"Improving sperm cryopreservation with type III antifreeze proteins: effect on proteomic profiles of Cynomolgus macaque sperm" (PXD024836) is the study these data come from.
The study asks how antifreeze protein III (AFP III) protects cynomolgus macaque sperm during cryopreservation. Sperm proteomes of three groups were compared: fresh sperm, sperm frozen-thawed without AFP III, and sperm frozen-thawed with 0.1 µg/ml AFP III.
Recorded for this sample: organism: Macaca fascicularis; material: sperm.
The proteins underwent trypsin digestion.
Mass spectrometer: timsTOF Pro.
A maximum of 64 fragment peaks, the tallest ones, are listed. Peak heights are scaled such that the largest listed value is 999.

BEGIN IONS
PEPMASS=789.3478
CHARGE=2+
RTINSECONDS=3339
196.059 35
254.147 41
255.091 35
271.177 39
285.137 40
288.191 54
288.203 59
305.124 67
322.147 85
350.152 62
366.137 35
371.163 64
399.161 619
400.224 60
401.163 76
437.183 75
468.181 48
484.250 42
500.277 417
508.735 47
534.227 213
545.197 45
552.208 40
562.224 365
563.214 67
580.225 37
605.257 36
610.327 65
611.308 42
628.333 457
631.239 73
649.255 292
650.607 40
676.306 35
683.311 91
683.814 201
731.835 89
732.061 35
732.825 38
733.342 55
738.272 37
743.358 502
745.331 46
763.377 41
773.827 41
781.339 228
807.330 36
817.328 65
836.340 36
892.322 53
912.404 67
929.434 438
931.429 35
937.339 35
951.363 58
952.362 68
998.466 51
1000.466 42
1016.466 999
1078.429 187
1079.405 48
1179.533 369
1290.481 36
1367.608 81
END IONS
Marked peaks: 271.177 (y2-NH3) | 288.203 (y2) | 371.163 (a3) | 399.161 (b3) | 500.277 (y4) | 508.735 (y8 2+) | 534.227 (a4) | 562.224 (b4) | 610.327 (y5-H2O) | 611.308 (y5-NH3) | 628.333 (y5) | 631.239 (b5-H2O) | 649.255 (b5) | 683.311 (y10 2+) | 731.835 (y11 2+) | 743.358 (y6) | 817.328 (b6-H2O) | 912.404 (y7-NH3) | 929.434 (y7) | 998.466 (y8-H2O) | 1016.466 (y8) | 1078.429 (b8) | 1179.533 (y9) | 1290.481 (b10)
Candidate: DPWYSWDQPDLR (secure, 99%)
Modified residues: none | Calculated mass: 1576.6947 Da | Matched intensity: 71% | Measured neutral mass: 1576.681 Da | Order taken from the database: P9-D10, L11-R12